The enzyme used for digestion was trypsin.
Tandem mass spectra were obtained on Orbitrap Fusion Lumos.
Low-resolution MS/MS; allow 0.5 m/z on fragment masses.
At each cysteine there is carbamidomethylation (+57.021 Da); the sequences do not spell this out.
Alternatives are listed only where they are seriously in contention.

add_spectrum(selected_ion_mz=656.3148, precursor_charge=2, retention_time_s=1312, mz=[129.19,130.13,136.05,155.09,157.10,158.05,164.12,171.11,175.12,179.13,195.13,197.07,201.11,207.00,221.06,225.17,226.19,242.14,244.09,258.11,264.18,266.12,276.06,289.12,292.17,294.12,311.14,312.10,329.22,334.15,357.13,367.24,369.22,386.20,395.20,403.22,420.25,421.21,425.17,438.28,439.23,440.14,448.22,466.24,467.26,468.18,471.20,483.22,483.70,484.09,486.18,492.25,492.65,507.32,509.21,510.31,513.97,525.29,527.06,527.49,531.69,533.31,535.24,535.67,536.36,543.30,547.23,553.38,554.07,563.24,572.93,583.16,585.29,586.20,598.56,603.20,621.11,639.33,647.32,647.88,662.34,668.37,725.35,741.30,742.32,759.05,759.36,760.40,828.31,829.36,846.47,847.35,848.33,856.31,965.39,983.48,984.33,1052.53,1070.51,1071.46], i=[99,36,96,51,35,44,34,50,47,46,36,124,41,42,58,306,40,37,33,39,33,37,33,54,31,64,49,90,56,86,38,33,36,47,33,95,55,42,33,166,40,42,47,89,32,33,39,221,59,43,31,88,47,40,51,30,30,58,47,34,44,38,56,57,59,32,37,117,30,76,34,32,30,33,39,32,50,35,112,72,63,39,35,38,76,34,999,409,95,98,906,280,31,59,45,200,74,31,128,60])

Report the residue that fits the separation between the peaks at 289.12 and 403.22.
The step is 114.10; asparagine (N) has residue mass 114.04 and matches it.

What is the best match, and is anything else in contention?
AGLSHSPVCNGGR, 0.99

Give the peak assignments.
175.12 y1, 289.12 y3, 403.22 y4, 563.24 y5, 662.34 y6, 759.36 y7, 846.47 y8, 983.48 y9, 492.25 y9^2+, 1070.51 y10, 129.19 b2, 242.14 b3, 329.22 b4, 466.24 b5, 553.38 b6, 157.10 y1-18, 386.20 y4-17, 742.32 y7-17, 828.31 y8-18, 829.36 y8-17, 483.22 y9-18^2+, 311.14 b4-18, 448.22 b5-18, 438.28 a5, 647.32 prec-18^2+, 467.26 b5 isotope, 760.40 y7 isotope, 847.35 y8 isotope, 984.33 y9 isotope, 1071.46 y10 isotope